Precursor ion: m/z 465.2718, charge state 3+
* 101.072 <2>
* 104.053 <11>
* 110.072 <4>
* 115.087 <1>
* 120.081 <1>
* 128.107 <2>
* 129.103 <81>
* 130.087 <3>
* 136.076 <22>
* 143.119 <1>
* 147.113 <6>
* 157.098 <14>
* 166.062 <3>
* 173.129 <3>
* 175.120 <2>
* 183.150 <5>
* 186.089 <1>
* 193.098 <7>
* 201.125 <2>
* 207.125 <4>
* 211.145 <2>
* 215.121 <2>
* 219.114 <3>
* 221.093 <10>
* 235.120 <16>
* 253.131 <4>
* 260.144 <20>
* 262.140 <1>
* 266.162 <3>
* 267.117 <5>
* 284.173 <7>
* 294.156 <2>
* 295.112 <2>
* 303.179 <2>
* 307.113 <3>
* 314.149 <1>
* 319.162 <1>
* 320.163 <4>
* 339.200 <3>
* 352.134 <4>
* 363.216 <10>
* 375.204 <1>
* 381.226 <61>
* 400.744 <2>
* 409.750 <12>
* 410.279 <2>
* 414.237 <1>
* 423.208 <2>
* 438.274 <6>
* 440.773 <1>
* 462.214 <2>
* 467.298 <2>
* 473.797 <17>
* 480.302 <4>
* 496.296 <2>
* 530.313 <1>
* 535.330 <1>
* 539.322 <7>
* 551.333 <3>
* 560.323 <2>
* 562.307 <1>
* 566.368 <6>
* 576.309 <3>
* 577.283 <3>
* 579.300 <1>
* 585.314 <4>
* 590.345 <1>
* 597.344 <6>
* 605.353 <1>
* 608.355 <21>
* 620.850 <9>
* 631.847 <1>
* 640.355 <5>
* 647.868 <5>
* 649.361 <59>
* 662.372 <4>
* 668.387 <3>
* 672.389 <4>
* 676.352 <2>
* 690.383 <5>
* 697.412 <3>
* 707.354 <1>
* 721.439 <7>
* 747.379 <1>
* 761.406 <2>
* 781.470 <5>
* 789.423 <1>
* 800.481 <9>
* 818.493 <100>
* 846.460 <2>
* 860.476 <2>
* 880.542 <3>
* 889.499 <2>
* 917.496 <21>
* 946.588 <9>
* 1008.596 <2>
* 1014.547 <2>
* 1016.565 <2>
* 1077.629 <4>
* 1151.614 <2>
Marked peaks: 101.072 (immonium Q), 110.072 (immonium H), 173.129 (a2), 175.120 (y1), 201.125 (b2), 440.773 (y7++), 560.323 (y9-NH3++), 597.344 (y10++), 647.868 (y11++), 668.387 (y5), 781.470 (y6), 880.542 (y7), 1008.596 (y8)
Candidate sequences: {"VTGQQVLEHVKR": "90%"}
Modified residues: none | Formula: C60H104N20O18 | Calculated monoisotopic mass: 1392.7837 Da | Precursor error: +7.0 ppm | Matched intensity: 5% | Backbone bonds with an ion: 7 of 11 | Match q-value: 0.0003 | Protein: Sigma-54-dependent Fis family transcriptional regulator (C3Y92_19785, A0A4P6HPX4) | Location: 59-70
Probable second peptide in the scan: VGYMKPIGAVPHK [z=3] - 147.113 (y1), 157.098 (b2), 284.173 (y2), 320.163 (b3), 381.226 (y3), 551.333 (y5), 579.300 (b5), 608.355 (y6), 676.352 (b6), 721.439 (y7), 818.493 (y8), 846.460 (b8), 917.496 (b9), 946.588 (y9), 1016.565 (b10), 1077.629 (y10)

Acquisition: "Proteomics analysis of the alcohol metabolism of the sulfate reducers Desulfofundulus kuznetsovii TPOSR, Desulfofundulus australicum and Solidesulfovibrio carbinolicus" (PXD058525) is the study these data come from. Mid-exponential cells pelleted, sonicated, reduced (DTT), urea-denatured, acrylamide-alkylated, protein aggregation capture on magnetic beads, on-bead trypsin digestion, C8 cleanup; label-free nLC-MS/MS on Orbitrap Exploris 480. The sample: material: cells; genotype: wild type; treatment: electron donor: methanol; dose: 20 mM; medium: sulfate basal medium with cobalt and vitamin B12; time: mid-exponential phase. Proteins were cut into peptides with trypsin. The fragmentation method was HCD, and the measurements were made on Orbitrap Exploris 480.